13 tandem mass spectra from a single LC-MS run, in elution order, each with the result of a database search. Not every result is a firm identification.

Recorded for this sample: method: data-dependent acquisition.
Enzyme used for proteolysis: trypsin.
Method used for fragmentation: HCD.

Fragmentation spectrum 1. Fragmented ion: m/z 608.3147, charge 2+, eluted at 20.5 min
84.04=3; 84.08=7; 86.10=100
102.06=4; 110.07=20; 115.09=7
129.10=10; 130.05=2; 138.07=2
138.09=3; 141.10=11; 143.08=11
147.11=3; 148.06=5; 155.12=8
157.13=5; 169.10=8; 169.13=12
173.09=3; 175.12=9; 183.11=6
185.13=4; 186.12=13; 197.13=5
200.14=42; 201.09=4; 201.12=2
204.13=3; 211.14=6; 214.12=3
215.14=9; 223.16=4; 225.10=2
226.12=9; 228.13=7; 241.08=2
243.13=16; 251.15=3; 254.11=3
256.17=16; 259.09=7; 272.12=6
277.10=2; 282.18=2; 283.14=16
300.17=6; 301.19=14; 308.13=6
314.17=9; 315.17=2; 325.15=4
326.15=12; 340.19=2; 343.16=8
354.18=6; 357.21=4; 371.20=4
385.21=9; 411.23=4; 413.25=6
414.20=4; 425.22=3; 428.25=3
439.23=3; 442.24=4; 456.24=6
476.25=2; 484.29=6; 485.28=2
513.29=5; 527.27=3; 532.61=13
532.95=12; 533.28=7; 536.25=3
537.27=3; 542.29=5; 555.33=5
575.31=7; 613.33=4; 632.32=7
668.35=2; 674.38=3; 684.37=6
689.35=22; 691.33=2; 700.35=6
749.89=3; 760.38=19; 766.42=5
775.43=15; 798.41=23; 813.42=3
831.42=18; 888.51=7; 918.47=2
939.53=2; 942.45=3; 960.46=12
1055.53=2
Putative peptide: AAIEAAGGK(+57.02)IEE
Reliability: moderate, 70%
Also possible: nothing close
Neutral mass: 1214.615 Da
Peak annotations: 84.04 is Imm-E-H2O | 86.10 is Imm-L/I | 102.06 is Imm-E | 115.09 is a_2 | 130.05 is y_1-H2O | 143.08 is b_2 | 148.06 is y_1 | 254.11 is internal EAA-H2O | 256.17 is b_3 | 259.09 is y_2-H2O | 272.12 is internal EAA | 277.10 is y_2 | 300.17 is internal GGK(+57.02) | 314.17 is internal AIE | 357.21 is a_4 | 371.20 is internal AGGK(+57.02) | 385.21 is b_4 | 413.25 is internal GGK(+57.02)I | 428.25 is a_5 | 456.24 is b_5 | 537.27 is y_10++ | 632.32 is y_5 | 689.35 is y_6 | 760.38 is y_7 | 813.42 is y_8-H2O | 831.42 is y_8 | 939.53 is b_10 | 942.45 is y_9-H2O | 960.46 is y_9 | 1055.53 is y_10-H2O

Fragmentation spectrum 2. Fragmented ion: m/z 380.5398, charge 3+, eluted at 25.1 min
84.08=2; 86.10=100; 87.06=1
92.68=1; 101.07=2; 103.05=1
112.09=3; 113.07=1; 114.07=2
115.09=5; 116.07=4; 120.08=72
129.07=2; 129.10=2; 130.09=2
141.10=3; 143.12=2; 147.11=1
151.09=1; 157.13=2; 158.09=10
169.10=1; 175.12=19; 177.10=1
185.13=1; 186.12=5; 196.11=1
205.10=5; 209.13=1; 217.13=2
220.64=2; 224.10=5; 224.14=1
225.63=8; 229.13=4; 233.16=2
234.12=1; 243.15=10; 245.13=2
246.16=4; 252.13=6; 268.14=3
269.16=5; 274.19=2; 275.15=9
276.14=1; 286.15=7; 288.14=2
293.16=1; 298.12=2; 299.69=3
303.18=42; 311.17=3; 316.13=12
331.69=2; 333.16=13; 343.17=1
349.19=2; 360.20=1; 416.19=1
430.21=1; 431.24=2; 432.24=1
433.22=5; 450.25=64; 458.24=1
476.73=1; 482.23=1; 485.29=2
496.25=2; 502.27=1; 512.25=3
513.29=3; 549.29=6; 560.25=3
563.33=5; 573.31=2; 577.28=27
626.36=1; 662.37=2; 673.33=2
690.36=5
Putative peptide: (+57.02)-M(+15.99)KPFIFGAR
Reliability: weak, 40%
Also possible: M(+15.99)K(+57.02)PFIFGAR (very weak, 35%)
Too few site-determining ions to place the modification firmly.
Neutral mass: 1138.598 Da
Peak annotations (top candidate): 84.08 is Imm-K-NH3 | 86.10 is Imm-L/I | 101.07 is internal GA-CO | 112.09 is Imm-R-NH3 | 120.08 is Imm-F | 129.07 is internal GA | 158.09 is y_1-NH3 | 175.12 is y_1 | 177.10 is internal FG-CO | 205.10 is internal FG | 217.13 is internal PF-CO | 225.63 is y_4++ | 229.13 is y_2-NH3 | 245.13 is internal PF | 246.16 is y_2 | 269.16 is b_2-CH4SO | 276.14 is internal FGA | 286.15 is y_3-NH3 | 303.18 is y_3 | 316.13 is b_2-NH3 | 333.16 is b_2 | 430.21 is b_3 | 432.24 is y_4-H2O | 433.22 is y_4-NH3 | 450.25 is y_4 | 549.29 is a_4 | 560.25 is b_4-NH3 | 563.33 is y_5 | 577.28 is b_4 | 626.36 is b_5-CH4SO | 662.37 is a_5 | 690.36 is b_5

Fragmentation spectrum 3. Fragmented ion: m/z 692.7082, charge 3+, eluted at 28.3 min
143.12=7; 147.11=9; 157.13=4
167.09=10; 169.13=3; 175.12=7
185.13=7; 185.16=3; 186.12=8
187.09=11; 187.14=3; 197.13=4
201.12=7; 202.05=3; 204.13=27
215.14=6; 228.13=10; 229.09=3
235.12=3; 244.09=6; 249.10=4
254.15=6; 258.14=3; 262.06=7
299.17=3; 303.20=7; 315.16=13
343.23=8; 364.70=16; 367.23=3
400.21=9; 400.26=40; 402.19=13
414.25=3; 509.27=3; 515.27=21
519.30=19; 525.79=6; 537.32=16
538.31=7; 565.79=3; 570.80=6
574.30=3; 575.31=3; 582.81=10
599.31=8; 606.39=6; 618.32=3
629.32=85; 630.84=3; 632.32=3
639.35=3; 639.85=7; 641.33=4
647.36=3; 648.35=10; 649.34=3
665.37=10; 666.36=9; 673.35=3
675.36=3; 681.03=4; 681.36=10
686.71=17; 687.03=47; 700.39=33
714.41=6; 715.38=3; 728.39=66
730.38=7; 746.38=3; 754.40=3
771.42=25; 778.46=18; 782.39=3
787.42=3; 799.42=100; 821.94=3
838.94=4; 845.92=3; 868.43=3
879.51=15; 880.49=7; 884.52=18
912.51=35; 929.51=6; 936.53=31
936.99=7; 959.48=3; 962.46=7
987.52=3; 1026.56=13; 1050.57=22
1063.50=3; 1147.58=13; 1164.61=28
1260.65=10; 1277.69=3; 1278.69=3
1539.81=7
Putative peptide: unknown
Neutral mass: 2075.103 Da

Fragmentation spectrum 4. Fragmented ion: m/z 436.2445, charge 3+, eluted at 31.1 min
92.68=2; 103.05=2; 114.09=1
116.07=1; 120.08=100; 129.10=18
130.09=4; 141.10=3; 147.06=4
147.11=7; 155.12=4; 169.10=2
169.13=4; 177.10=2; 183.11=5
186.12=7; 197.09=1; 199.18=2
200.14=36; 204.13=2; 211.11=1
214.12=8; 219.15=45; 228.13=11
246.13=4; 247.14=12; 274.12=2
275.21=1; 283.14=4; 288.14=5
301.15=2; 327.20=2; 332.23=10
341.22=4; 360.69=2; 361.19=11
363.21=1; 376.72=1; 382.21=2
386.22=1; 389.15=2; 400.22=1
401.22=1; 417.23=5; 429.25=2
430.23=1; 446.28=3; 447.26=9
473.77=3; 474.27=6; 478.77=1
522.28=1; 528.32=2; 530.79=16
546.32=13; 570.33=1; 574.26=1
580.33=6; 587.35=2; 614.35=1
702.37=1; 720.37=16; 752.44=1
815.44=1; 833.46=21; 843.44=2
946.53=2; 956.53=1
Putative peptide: unassigned
Neutral mass: 1305.712 Da

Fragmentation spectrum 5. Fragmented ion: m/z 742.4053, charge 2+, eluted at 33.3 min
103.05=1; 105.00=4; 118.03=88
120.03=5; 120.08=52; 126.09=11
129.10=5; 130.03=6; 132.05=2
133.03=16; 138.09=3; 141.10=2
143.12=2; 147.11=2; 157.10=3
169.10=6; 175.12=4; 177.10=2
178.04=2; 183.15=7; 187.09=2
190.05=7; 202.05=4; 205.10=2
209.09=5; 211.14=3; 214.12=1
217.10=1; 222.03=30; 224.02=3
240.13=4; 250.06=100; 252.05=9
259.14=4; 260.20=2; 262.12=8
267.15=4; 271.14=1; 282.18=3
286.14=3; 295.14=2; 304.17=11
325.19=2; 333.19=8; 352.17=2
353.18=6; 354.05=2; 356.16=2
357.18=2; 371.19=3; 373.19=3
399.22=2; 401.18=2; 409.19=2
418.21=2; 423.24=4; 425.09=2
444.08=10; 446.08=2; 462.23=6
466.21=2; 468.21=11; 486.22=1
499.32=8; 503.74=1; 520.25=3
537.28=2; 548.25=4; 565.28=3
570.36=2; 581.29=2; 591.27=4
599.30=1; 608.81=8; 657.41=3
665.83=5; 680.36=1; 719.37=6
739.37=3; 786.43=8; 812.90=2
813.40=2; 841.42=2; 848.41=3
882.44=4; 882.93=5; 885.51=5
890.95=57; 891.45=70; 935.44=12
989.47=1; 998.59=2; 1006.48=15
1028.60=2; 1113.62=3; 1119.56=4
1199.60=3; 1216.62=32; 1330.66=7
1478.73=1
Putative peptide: EAK(+42.01)DLVESAPAALK
Reliability: weak, 40%
Also possible: nothing close
Neutral mass: 1482.796 Da
Peak annotations: 126.09 is Imm-K(ac)-NH3 | 129.10 is y_1-H2O | 143.12 is Imm-K(ac) | 147.11 is y_1 | 260.20 is y_2 | 353.18 is b_3-H2O | 371.19 is b_3 | 468.21 is b_4-H2O | 486.22 is b_4 | 499.32 is y_5 | 570.36 is y_6 | 581.29 is b_5-H2O | 599.30 is b_5 | 680.36 is b_6-H2O | 786.43 is y_8 | 885.51 is y_9 | 998.59 is y_10 | 1113.62 is y_11

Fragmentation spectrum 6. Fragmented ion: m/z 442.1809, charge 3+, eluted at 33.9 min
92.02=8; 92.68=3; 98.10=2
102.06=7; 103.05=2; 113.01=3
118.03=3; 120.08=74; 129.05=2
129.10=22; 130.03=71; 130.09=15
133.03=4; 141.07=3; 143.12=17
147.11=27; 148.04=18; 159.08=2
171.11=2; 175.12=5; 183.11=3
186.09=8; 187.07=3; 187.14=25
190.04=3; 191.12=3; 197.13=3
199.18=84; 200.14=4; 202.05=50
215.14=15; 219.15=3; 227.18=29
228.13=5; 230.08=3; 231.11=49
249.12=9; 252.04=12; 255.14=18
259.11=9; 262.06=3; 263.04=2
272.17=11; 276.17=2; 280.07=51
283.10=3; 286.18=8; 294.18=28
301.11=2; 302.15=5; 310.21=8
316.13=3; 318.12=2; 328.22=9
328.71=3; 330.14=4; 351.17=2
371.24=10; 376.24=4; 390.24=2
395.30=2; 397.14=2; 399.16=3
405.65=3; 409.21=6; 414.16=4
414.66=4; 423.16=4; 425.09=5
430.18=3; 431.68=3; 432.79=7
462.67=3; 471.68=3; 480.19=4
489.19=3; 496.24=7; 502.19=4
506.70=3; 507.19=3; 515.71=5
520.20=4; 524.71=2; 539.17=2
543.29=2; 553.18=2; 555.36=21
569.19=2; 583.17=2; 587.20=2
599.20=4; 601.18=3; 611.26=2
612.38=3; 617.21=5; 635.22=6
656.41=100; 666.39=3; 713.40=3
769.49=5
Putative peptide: EFADNLDSDFK, carrying an aluminium ion in place of three protons (+23.958 Da) at an undetermined site
Reliability: strong, 90%
Also possible: nothing close
Neutral mass: 1323.521 Da
Peak annotations: 102.06 is a_1 | 120.08 is Imm-F | 129.10 is y_1-H2O | 130.09 is y_1-NH3 | 147.11 is y_1 | 249.12 is a_2 | 259.11 is b_2-H2O | 276.17 is y_2-H2O | 294.18 is y_2 | 301.11 is internal ADN | 318.12 is y_5++ | 330.14 is b_3-H2O | 409.21 is y_3 | 423.16 is y_7-NH3++ | 431.68 is y_7++ | 480.19 is y_8-H2O++ | 489.19 is y_8++ | 496.24 is y_4 | 515.71 is y_9-H2O++ | 524.71 is y_9++ | 617.21 is y_5-H2O | 635.22 is y_5

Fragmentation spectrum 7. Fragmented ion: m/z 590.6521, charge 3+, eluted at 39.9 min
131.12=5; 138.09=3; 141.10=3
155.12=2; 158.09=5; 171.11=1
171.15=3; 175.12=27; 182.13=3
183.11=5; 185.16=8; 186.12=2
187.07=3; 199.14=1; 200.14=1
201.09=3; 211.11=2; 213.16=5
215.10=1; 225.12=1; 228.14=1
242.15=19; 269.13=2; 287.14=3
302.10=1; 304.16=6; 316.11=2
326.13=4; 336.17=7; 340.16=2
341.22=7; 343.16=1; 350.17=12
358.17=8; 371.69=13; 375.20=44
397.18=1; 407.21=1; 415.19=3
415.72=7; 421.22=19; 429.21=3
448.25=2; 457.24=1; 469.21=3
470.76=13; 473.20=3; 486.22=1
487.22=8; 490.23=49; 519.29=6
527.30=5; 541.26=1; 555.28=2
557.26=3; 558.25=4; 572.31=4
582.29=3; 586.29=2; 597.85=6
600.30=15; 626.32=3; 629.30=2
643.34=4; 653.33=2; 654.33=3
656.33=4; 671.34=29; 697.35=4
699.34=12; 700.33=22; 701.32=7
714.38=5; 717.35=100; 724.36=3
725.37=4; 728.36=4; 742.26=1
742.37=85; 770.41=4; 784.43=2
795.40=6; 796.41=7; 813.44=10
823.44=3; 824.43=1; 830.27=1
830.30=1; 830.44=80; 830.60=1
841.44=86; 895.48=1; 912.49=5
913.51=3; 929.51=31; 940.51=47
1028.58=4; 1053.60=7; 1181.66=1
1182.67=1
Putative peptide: K(+57.02)GDEIAAVVLQVDAER
Reliability: very weak, 30%
Also possible: (+57.02)-KGDEIAAVVLQVDAER (very weak, 25%); KGD(+57.02)EIAAVVLQVDAER (very weak, 10%); KGDE(+57.02)IAAVVLQVDAER (very weak, 5%)
Too few site-determining ions to place the modification firmly.
Neutral mass: 1768.934 Da
Peak annotations (top candidate): 158.09 is y_1-NH3 | 171.11 is internal AV | 171.15 is internal VV-CO | 175.12 is y_1 | 185.16 is internal VL-CO | 187.07 is internal DA | 199.14 is internal VV | 200.14 is internal QV-CO | 201.09 is internal AE | 213.16 is internal VL | 215.10 is internal VD | 228.14 is internal QV | 242.15 is internal LQ | 287.14 is y_2-NH3 | 302.10 is internal GDE | 304.16 is y_2 | 316.11 is internal DAE | 336.17 is b_6++ | 340.16 is b_3-H2O | 341.22 is internal VLQ | 343.16 is internal QVD | 350.17 is y_6-H2O++ | 358.17 is b_3 | 371.69 is b_7++ | 375.20 is y_3 | 407.21 is y_7-NH3++ | 415.72 is y_7++ | 421.22 is b_8++ | 469.21 is b_4-H2O | 470.76 is b_9++ | 473.20 is y_4-NH3 | 487.22 is b_4 | 490.23 is y_4 | 527.30 is b_10++ | 572.31 is a_5 | 582.29 is b_5-H2O | 600.30 is b_5 | 643.34 is a_6 | 671.34 is b_6 | 699.34 is y_6-H2O | 700.33 is y_6-NH3 | 714.38 is a_7 | 717.35 is y_6 | 724.36 is b_7-H2O | 742.37 is b_7 | 813.44 is a_8 | 823.44 is b_8-H2O | 830.44 is y_7 | 841.44 is b_8 | 912.49 is y_8-NH3 | 929.51 is y_8 | 940.51 is b_9 | 1028.58 is y_9 | 1053.60 is b_10 | 1181.66 is b_11 | 1182.67 is b_11 isotope

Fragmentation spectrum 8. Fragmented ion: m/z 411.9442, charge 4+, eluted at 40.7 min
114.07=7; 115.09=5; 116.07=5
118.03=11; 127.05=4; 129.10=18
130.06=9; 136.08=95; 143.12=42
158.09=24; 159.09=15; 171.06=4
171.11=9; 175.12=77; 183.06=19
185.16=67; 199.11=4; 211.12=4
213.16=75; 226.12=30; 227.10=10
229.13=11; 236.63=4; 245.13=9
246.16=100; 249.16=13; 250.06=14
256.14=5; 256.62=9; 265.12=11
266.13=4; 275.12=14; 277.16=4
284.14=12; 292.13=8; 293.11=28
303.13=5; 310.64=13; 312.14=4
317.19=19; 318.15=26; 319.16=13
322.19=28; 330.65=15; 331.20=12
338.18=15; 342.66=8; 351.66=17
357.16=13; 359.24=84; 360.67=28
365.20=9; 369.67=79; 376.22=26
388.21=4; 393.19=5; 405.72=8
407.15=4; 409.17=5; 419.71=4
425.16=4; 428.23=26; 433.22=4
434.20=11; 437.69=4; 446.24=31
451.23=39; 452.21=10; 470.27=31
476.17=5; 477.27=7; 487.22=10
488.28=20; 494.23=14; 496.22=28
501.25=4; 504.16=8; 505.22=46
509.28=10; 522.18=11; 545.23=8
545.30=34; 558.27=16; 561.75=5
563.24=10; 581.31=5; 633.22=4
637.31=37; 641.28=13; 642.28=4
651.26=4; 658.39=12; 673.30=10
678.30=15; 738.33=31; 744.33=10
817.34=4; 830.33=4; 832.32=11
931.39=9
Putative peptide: VLYEMDGVPEELAR + an aluminium ion in place of three protons (+23.958 Da) (site open)
Reliability: strong, 90%
Also possible: nothing close
Neutral mass: 1643.748 Da
Peak annotations: 136.08 is Imm-Y | 158.09 is y_1-NH3 | 175.12 is y_1 | 185.16 is a_2 | 213.16 is b_2 | 229.13 is y_2-NH3 | 246.16 is y_2 | 249.16 is internal LY-CO | 265.12 is internal YE-CO | 277.16 is internal LY | 293.11 is internal YE | 312.14 is y_5-H2O++ | 359.24 is y_3 | 360.67 is y_6-H2O++ | 369.67 is y_6++ | 376.22 is b_3 | 407.15 is internal GVPE(+23.96) | 470.27 is y_4-H2O | 488.28 is y_4 | 496.22 is y_9-H2O++ | 561.75 is y_10-H2O++ | 641.28 is y_5 | 738.33 is y_6

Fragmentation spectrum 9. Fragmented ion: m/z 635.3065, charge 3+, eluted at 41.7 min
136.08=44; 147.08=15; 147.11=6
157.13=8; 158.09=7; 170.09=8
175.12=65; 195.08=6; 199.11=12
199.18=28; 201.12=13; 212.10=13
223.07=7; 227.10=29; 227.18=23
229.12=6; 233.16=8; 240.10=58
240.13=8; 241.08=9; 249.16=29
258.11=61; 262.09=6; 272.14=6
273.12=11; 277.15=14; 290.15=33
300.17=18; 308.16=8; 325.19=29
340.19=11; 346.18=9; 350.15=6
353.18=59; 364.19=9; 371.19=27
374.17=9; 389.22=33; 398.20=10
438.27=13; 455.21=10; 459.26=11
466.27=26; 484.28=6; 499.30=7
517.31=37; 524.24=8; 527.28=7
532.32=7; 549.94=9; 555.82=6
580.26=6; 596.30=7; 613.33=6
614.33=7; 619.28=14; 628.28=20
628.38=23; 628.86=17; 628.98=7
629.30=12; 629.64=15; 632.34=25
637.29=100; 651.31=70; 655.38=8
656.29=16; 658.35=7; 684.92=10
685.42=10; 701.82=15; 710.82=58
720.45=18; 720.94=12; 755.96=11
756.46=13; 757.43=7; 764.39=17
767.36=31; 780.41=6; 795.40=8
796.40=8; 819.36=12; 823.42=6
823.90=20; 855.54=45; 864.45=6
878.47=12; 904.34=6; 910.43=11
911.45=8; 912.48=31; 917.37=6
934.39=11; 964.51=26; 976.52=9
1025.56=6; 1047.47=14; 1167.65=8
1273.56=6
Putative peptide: no confident match
Neutral mass: 1902.898 Da

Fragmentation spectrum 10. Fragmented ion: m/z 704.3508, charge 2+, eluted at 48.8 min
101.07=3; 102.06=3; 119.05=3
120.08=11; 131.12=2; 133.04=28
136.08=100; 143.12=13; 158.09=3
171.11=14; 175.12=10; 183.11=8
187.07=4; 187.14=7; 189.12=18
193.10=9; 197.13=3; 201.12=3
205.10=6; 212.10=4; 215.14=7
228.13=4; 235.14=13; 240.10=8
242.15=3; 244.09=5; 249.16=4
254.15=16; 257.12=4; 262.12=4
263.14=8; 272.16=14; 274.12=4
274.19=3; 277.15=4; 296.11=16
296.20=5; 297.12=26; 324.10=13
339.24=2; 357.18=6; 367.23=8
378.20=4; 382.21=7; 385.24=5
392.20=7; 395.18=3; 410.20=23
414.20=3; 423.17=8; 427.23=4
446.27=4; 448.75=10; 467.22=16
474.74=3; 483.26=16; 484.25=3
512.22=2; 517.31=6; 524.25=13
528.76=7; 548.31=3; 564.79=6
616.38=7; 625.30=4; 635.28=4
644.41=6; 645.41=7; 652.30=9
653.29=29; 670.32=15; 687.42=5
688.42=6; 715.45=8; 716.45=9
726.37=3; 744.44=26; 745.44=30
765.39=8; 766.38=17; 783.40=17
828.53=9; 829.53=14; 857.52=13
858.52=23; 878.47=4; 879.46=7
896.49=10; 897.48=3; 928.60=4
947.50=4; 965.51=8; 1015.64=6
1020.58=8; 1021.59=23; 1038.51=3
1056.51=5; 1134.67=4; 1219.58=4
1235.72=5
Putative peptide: (+57.02)-QAGLGGEIIC(+57.02)YVA
Reliability: weak, 40%
Also possible: nothing close
Neutral mass: 1406.687 Da
Peak annotations: 101.07 is Imm-Q | 102.06 is Imm-E | 133.04 is Imm-C(cam) | 136.08 is Imm-Y | 158.09 is a_1 | 171.11 is y_2-H2O | 189.12 is y_2 | 228.13 is internal GLG | 240.10 is b_2-NH3 | 242.15 is internal AGL | 244.09 is internal GGE | 257.12 is b_2 | 297.12 is b_3-NH3 | 357.18 is internal LGGE | 410.20 is b_4-NH3 | 423.17 is internal C(+57.02)YV | 427.23 is b_4 | 467.22 is b_5-NH3 | 484.25 is b_5 | 512.22 is y_4 | 524.25 is b_6-NH3 | 625.30 is y_5 | 652.30 is b_7-H2O | 653.29 is b_7-NH3 | 670.32 is b_7 | 765.39 is b_8-H2O | 766.38 is b_8-NH3 | 783.40 is b_8 | 878.47 is b_9-H2O | 879.46 is b_9-NH3 | 896.49 is b_9 | 1038.51 is b_10-H2O | 1056.51 is b_10 | 1219.58 is b_11

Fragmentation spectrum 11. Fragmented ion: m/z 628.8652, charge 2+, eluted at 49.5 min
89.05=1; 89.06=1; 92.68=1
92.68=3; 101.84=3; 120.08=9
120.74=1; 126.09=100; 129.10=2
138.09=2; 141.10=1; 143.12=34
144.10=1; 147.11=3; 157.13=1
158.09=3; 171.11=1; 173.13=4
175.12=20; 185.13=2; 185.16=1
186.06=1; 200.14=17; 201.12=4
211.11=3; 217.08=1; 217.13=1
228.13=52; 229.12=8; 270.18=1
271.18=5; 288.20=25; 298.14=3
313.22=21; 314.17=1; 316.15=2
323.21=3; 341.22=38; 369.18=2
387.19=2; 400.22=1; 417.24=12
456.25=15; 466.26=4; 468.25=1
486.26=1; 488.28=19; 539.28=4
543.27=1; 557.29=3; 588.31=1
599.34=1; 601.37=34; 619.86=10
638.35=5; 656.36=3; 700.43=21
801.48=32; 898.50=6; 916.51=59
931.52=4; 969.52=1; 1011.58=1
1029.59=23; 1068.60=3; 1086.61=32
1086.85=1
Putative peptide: K(+42.01)GIDTVLAELR
Reliability: strong, 90%
Also possible: nothing close
Theoretical neutral mass: 1255.7136 Da
Intensity explained: 93%
Neutral mass: 1255.716 Da
Peak annotations: 126.09 is Imm-K(ac)-NH3 | 143.12 is a_1 | 157.13 is internal LA-CO | 158.09 is y_1-NH3 | 171.11 is internal GI | 173.13 is internal TV-CO | 175.12 is y_1 | 185.13 is internal LA | 200.14 is a_2 | 201.12 is internal TV | 211.11 is b_2-NH3 | 217.08 is internal DT | 228.13 is b_2 | 229.12 is internal ID | 271.18 is y_2-NH3 | 288.20 is y_2 | 298.14 is internal DTV-H2O | 313.22 is a_3 | 314.17 is internal LAE | 316.15 is internal DTV | 323.21 is b_3-H2O | 341.22 is b_3 | 387.19 is internal GIDT | 400.22 is y_3-NH3 | 417.24 is y_3 | 456.25 is b_4 | 488.28 is y_4 | 539.28 is b_5-H2O | 557.29 is b_5 | 601.37 is y_5 | 619.86 is prec-H2O++ | 638.35 is b_6-H2O | 656.36 is b_6 | 700.43 is y_6 | 801.48 is y_7 | 898.50 is y_8-H2O | 916.51 is y_8 | 969.52 is b_9 | 1011.58 is y_9-H2O | 1029.59 is y_9 | 1068.60 is y_10-H2O | 1086.61 is y_10

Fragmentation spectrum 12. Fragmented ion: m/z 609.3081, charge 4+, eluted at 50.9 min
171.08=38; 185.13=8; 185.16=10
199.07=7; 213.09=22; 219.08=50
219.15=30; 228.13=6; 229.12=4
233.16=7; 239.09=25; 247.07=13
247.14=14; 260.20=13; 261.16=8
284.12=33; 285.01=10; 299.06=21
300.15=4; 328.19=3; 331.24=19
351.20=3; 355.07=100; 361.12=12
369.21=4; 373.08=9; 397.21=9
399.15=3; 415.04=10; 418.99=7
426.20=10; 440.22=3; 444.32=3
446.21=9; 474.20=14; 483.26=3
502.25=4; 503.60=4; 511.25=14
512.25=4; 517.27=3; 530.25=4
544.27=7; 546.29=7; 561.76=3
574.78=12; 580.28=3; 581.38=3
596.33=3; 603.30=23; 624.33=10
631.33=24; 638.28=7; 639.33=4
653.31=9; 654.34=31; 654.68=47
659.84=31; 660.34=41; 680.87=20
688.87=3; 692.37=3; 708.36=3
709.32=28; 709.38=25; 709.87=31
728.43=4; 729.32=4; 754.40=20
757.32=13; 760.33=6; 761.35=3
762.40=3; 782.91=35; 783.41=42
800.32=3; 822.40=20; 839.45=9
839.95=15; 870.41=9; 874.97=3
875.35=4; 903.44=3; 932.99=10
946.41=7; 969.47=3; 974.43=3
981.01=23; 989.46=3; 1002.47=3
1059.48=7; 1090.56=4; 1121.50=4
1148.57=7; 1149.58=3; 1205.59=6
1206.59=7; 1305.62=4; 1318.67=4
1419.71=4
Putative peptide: DMGGLPDALFVIDADH(+57.02)EHIAIK
Reliability: very weak, 35%
Also possible: DMGGLPDALFVIDADHE(+57.02)HIAIK (very weak, 15%); DMGGLPDALFVIDAD(+57.02)HEHIAIK (very weak, 10%); DMGGLPDALFVID(+57.02)ADHEHIAIK (very weak, 10%)
Too few site-determining ions to place the modification firmly.
Neutral mass: 2433.203 Da
Peak annotations (top candidate): 219.08 is a_2 | 228.13 is internal GGL | 247.07 is b_2 | 260.20 is y_2 | 284.12 is internal PDA | 300.15 is internal DAL | 328.19 is internal VID | 331.24 is y_3 | 361.12 is b_4 | 397.21 is internal LPDA | 444.32 is y_4 | 446.21 is a_5 | 474.20 is b_5 | 581.38 is y_5 | 603.30 is y_10++ | 654.34 is y_17+++ | 654.68 is y_17+++ isotope | 659.84 is y_11++ | 660.34 is y_11++ isotope | 709.38 is y_12++ | 757.32 is b_8 | 782.91 is y_13++ | 783.41 is y_13++ isotope | 839.45 is y_14++ | 839.95 is y_14++ isotope | 870.41 is b_9 | 874.97 is y_15++ | 981.01 is y_17++ | 1090.56 is y_9 | 1205.59 is y_10 | 1206.59 is y_10 isotope | 1318.67 is y_11

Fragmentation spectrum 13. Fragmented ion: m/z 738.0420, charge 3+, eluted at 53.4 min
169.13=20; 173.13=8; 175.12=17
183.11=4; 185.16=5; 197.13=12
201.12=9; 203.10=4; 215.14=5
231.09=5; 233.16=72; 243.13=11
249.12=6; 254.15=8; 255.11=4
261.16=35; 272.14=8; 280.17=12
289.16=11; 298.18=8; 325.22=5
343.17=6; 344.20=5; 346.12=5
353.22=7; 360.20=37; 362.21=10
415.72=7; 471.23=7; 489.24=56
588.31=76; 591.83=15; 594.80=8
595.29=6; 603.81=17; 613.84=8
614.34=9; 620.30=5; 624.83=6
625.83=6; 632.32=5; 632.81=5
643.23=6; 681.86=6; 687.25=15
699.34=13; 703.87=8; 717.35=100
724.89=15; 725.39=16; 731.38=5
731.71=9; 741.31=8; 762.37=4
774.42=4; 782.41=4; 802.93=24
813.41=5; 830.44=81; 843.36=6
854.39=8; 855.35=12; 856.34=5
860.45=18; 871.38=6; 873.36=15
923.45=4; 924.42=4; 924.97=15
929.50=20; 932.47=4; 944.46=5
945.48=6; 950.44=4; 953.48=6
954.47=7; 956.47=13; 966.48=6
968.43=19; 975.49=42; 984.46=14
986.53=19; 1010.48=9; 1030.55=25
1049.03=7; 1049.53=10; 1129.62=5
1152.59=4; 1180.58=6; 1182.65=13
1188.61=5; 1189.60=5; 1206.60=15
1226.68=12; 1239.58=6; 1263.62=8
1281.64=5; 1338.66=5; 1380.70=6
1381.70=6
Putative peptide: IFTEDGVSIPVTVIEVEANR with an aluminium ion in place of three protons (+23.958 Da); the site is not settled
Reliability: strong, 90%
Also possible: nothing close
Neutral mass: 2211.104 Da
Peak annotations: 169.13 is internal PV-CO | 173.13 is internal SI-CO | 175.12 is y_1 | 183.11 is internal SI-H2O | 197.13 is internal PV | 201.12 is internal SI | 215.14 is internal IE-CO | 233.16 is a_2 | 243.13 is internal IE | 249.12 is internal FT | 261.16 is b_2 | 272.14 is y_2-NH3 | 280.17 is internal SIP-H2O | 289.16 is y_2 | 298.18 is internal SIP | 343.17 is y_3-NH3 | 344.20 is b_3-H2O | 360.20 is y_3 | 362.21 is b_3 | 415.72 is y_7++ | 471.23 is y_4-H2O | 489.24 is y_4 | 588.31 is y_5 | 613.84 is y_11++ | 614.34 is y_11++ isotope | 687.25 is b_6 | 699.34 is y_6-H2O | 717.35 is y_6 | 813.41 is y_7-NH3 | 830.44 is y_7 | 855.35 is b_8-H2O | 873.36 is b_8 | 929.50 is y_8 | 968.43 is b_9-H2O | 1030.55 is y_9 | 1129.62 is y_10 | 1226.68 is y_11